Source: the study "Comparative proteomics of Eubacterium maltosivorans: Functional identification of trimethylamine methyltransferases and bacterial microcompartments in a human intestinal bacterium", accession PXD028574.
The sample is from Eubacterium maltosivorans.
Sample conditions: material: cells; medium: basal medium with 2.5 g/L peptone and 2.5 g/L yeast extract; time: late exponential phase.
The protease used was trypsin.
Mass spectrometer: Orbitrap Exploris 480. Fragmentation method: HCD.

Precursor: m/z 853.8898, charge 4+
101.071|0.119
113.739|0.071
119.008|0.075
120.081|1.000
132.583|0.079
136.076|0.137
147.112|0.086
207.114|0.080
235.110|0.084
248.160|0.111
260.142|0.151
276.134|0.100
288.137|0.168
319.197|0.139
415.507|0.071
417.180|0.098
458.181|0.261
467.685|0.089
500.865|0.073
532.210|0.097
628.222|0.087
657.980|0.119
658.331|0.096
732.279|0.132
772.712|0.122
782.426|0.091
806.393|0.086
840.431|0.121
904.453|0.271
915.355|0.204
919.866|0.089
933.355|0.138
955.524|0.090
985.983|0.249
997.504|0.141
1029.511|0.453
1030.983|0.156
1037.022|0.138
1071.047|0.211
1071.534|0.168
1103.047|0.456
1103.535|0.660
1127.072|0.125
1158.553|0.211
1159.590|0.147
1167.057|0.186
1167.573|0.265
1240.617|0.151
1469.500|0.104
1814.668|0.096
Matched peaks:
Q immonium	101.071
F immonium	120.081
Y immonium	136.076
y1	147.112
y2	248.160
a2	260.142
internal FQ	276.134
b2	288.137
y3	319.197
b3	417.180
b6	732.279
y14++	782.426
y16++	904.453
b8-H2O	915.355
b8	933.355
y17++	985.983
y18-CH4SO++	997.504
y18++	1029.511
y19++	1103.047
y20-NH3++	1158.553
y20++	1167.057
y21++	1240.617
Interpretation: LC[Propionamide]EEGENSFQFSYEDDM[Oxidation]SIKDKINAIATK
Conf.: about even, 40%
Measured neutral mass: 3411.530 Da